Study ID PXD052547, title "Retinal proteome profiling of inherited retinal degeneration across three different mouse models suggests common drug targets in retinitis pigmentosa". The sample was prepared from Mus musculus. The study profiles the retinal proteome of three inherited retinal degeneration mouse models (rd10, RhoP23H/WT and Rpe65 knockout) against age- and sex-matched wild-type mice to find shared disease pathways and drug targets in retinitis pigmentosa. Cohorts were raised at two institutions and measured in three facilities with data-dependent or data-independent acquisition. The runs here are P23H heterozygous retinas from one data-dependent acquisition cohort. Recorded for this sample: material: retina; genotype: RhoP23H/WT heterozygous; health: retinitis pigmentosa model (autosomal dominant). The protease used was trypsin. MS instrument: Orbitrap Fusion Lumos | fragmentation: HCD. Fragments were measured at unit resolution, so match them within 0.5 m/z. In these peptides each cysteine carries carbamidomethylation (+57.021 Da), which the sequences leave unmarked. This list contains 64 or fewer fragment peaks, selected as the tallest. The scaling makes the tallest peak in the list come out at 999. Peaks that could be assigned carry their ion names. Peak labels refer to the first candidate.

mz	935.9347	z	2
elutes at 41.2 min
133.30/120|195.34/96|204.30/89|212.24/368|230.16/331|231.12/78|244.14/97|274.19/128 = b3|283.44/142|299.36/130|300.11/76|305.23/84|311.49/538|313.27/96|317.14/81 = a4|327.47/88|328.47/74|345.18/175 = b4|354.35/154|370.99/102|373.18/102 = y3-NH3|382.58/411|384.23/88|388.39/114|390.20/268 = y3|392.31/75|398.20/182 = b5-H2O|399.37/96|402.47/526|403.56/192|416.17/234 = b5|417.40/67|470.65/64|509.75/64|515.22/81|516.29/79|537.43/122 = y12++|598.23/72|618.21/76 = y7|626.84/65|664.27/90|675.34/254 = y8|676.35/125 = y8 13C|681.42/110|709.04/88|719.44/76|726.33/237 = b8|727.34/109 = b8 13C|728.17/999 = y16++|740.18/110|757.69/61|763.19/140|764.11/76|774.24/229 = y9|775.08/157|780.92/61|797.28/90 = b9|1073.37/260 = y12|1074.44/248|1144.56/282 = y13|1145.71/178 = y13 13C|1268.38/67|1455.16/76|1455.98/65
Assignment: TDGAAPNVAPSDVGGGGGTNR isolated at M+1 - 80%; TDGAAPN(+0.98)VAPSDVGGGGGTNR - 5%; anything else - 15%
Protein match: Contactin-1 (Cntn1, P12960)
Location: 703-723
Taxon: Mus musculus
Observed mass: 1869.855 Da (M+1 peak)